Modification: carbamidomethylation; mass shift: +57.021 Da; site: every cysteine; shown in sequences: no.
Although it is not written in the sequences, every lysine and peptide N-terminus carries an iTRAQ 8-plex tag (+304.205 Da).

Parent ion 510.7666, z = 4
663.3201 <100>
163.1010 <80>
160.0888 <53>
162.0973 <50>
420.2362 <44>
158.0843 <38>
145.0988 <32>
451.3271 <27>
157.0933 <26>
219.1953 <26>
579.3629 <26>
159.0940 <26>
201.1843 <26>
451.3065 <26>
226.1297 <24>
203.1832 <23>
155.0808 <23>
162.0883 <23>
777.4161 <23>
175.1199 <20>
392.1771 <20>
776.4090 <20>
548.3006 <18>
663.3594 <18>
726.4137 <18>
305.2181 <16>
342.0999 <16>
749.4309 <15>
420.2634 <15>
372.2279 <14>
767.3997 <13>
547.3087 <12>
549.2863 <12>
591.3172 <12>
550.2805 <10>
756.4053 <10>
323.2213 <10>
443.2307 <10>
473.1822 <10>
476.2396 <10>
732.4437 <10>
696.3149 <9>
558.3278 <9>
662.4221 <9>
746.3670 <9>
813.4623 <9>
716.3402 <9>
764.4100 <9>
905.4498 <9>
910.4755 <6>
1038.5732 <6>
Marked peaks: y1 = 451.3271 | y4 = 726.4137 | y8 = 1038.5732 | b1 = 420.2362 | b2 = 548.3006 | b3 = 663.3201 | b4 = 776.4090 | b5 = 905.4498
Possible sequences:
1. DQDLEPGAPSM(ox)GAK: firm
Elemental formula: C72[13C]14H142N22[15N]2O30S
Monoisotopic mass: 2039.0455 Da
Share of listed intensity explained: 22%
Backbone bonds with an ion: 8 of 13
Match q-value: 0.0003
Source protein: Glutamate--tRNA ligase (EPRS1, A0ABI7W2Q3)
Location: 1470-1483
Taxon: Felis catus
Neutral mass: 2039.037 Da
Order taken from the database: G7-S10, M11-A13

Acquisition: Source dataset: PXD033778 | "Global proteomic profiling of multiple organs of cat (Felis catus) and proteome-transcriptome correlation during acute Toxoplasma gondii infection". Taxonomy: Felis catus. Conditions of this sample: time: 7 days post-infection. The proteins had been digested by trypsin. Data were collected on TripleTOF 5600.